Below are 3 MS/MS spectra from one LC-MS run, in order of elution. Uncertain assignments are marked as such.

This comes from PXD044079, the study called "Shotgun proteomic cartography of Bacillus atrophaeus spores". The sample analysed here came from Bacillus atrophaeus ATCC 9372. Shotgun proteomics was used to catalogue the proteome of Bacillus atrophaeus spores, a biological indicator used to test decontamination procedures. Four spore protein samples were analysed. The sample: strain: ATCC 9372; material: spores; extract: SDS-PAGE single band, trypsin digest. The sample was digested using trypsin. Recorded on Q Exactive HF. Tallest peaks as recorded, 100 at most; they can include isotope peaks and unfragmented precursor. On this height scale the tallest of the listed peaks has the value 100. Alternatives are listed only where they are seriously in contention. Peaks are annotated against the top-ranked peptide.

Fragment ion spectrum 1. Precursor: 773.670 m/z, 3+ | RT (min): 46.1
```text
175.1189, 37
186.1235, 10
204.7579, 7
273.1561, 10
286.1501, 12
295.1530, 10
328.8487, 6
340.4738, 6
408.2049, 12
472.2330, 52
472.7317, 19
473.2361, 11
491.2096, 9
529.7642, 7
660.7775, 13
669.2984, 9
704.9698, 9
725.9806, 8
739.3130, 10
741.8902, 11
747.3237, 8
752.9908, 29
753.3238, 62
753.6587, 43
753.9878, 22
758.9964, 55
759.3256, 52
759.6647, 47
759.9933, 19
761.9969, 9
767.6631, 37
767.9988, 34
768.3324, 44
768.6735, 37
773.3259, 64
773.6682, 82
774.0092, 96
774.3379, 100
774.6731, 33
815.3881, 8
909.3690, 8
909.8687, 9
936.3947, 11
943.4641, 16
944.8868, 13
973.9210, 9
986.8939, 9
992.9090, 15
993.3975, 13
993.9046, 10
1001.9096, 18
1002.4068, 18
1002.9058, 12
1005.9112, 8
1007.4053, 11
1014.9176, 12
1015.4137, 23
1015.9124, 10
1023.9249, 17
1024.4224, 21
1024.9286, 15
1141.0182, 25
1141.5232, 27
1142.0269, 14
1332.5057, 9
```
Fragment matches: 774.3379 -> precursor(3+) 2nd isotope; 774.0092 -> precursor(3+) isotope; 773.6682 -> precursor(3+); 472.2330 -> y8(2+); 768.3324 -> precursor-H2O(3+) 2nd isotope; 175.1189 -> y1; 767.6631 -> precursor-H2O(3+); 768.6735 -> precursor-H2O(3+) 3rd isotope; 767.9988 -> precursor-H2O(3+) isotope; 774.6731 -> precursor(3+) 3rd isotope; 1015.4137 -> y18-NH3(2+); 1024.4224 -> y18(2+) isotope; 472.7317 -> y8(2+) isotope; 1023.9249 -> y18(2+); 943.4641 -> y8; 1024.9286 -> y18(2+) 2nd isotope; 660.7775 -> y11-NH3(2+); 944.8868 -> y16(2+); 286.1501 -> y2-H2O; 1014.9176 -> y18-H2O(2+); 408.2049 -> y6(2+); 473.2361 -> y8(2+) 2nd isotope; 936.3947 -> y16-NH3(2+); 186.1235 -> int GK; 1015.9124 -> y18-NH3(2+) isotope; 295.1530 -> y4(2+); 273.1561 -> b3; 669.2984 -> y11(2+); 986.8939 -> y17-NH3(2+); 909.8687 -> y15(2+) isotope; 909.3690 -> y15(2+); 815.3881 -> y6
Possible identities:
1. SGKGTAMAYDQIDGAPEERER, carrying a calcium ion in place of two protons (+37.947 Da) at an undetermined site | 40%
Precursor neutral mass: 2317.988 Da

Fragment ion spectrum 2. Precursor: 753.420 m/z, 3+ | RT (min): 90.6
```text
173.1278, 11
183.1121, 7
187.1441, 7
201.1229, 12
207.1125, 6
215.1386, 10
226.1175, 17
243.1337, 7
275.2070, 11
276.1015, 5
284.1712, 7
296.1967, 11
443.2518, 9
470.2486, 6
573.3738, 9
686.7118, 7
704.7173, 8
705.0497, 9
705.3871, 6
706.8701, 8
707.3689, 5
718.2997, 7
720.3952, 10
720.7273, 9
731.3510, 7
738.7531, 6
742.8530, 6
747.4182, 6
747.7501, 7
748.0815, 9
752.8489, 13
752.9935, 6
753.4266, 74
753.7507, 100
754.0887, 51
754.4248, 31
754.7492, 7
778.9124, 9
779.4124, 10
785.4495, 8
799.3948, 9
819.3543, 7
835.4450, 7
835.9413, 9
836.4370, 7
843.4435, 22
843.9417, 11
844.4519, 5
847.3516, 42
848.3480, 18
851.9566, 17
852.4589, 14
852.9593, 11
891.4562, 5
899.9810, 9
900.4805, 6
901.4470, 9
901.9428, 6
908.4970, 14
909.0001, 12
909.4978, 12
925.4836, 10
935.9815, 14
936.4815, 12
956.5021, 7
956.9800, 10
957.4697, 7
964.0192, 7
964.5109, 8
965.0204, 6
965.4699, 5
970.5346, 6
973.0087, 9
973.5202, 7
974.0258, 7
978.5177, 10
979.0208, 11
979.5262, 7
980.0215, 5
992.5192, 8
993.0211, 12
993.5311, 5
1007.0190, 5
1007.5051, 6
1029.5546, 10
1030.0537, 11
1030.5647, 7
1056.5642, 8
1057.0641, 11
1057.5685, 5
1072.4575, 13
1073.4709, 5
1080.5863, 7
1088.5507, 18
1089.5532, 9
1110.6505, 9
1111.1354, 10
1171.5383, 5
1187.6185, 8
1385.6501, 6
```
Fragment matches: -
Possible identities: none found
Precursor neutral mass: 2257.238 Da

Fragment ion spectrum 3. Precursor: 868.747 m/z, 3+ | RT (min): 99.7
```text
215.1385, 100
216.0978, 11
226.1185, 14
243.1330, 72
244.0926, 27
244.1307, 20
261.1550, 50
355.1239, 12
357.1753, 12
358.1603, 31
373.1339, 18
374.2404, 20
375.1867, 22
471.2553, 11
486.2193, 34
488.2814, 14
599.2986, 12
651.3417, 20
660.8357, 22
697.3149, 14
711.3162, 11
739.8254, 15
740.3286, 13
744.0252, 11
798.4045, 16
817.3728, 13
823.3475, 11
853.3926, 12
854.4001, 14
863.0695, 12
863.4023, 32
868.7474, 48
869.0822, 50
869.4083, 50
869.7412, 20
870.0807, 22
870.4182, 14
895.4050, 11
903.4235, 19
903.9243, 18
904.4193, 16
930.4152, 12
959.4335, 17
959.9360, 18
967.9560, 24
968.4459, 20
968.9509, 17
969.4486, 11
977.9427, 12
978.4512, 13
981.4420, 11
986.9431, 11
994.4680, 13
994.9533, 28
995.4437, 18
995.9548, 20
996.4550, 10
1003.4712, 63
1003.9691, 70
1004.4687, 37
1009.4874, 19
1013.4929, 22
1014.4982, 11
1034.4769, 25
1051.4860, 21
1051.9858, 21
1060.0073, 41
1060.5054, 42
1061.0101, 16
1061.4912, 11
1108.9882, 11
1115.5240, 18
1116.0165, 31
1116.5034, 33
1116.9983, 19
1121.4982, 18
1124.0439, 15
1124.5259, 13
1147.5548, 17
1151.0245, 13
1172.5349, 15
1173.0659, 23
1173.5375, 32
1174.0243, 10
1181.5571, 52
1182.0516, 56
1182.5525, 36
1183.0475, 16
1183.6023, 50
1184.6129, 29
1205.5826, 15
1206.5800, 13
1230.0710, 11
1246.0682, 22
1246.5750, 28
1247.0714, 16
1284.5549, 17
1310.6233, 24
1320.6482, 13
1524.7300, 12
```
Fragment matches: 215.1385 -> a2; 243.1330 -> b2; 1003.9691 -> y17(2+) isotope; 1003.4712 -> y17(2+); 1182.0516 -> y20(2+) isotope; 1181.5571 -> y20(2+); 1183.6023 -> y10; 869.0822 -> precursor(3+) isotope; 261.1550 -> y2; 868.7474 -> precursor(3+); 1060.5054 -> y18(2+) isotope; 1060.0073 -> y18(2+); 1004.4687 -> y17(2+) 2nd isotope; 1182.5525 -> y20(2+) 2nd isotope; 486.2193 -> b4; 358.1603 -> b3; 1116.0165 -> b19(2+); 1184.6129 -> y10 isotope; 994.9533 -> y17-NH3(2+); 1246.5750 -> y21(2+) isotope; 244.0926 -> int DQ; 967.9560 -> y16(2+); 1173.0659 -> y20-NH3(2+); 1013.4929 -> y8; 660.8357 -> y11(2+); 1246.0682 -> y21(2+); 1051.4860 -> y18-NH3(2+); 1051.9858 -> y18-NH3(2+) isotope; 968.4459 -> b17-H2O(2+); 651.3417 -> y5; 244.1307 -> y2-NH3; 374.2404 -> y3; 1115.5240 -> y19-NH3(2+); 1121.4982 -> b10; 959.9360 -> y16-NH3(2+) isotope; 373.1339 -> int EDQ; 1284.5549 -> b11; 968.9509 -> b17-H2O(2+) isotope; 959.4335 -> y16-NH3(2+); 1183.0475 -> y20(2+) 3rd isotope; 1061.0101 -> y18(2+) 2nd isotope; 1247.0714 -> y21(2+) 2nd isotope; 798.4045 -> y6; 1124.0439 -> y19(2+); 1172.5349 -> b20(2+); 739.8254 -> b13(2+); 488.2814 -> y4; 994.4680 -> y17-H2O(2+); 740.3286 -> b13(2+) isotope; 1320.6482 -> y11; 599.2986 -> b5; 853.3926 -> b15(2+); 355.1239 -> int EDQ-H2O; 357.1753 -> int DQL; 711.3162 -> b12(2+); 1014.4982 -> y8 isotope; 216.0978 -> int NT; 969.4486 -> b17-H2O(2+) 2nd isotope; 471.2553 -> y4-NH3
Possible identities:
1. IEDQLAETAQYHGINTFYNLNK with a sodium ion in place of a proton (+21.982 Da) (unlocalised) | 90%
Precursor neutral mass: 2603.219 Da